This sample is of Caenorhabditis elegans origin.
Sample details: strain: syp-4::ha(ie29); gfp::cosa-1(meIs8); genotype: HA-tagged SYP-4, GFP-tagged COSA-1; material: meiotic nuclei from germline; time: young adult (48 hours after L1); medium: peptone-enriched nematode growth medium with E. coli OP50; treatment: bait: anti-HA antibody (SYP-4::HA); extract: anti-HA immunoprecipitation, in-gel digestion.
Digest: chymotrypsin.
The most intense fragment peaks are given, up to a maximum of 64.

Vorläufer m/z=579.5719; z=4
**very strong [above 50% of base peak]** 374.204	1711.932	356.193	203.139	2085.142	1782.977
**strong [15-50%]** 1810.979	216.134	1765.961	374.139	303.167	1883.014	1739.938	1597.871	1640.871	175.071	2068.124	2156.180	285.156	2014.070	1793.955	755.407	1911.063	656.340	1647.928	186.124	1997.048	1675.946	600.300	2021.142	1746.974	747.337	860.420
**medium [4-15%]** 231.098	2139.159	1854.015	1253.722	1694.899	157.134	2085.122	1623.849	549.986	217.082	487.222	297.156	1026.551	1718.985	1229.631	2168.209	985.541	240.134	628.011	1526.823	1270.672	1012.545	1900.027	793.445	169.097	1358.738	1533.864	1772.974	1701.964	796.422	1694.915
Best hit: SSKAPEM(ox)IKIEKVGEKQNVAL
How sure: 99%
Next best: none found
Formula: C100H175N27O33S; Matched intensity: 35%; Protein match: Probable enoyl-CoA hydratase, mitochondrial (ech-6, P34559); Protein's organism: Caenorhabditis elegans; Observed mass: 2314.258 Da; Residues whose order the peaks leave open: P5-E6, K9-K12, V13-Q17, A20-L21
Identified fragments: 175.071: b2, 203.139: y2, 285.156: b3-H2O, 303.167: b3, 356.193: b4-H2O, 374.139: internal PEM(ox), 374.204: b4, 487.222: internal PEM(ox)I, 600.300: b6, 747.337: b7, 796.422: b8-CH4SO, 860.420: b8, 1358.738: b12, 1883.014: b17-NH3, 1900.027: b17, 1997.048: b18-NH3, 2014.070: b18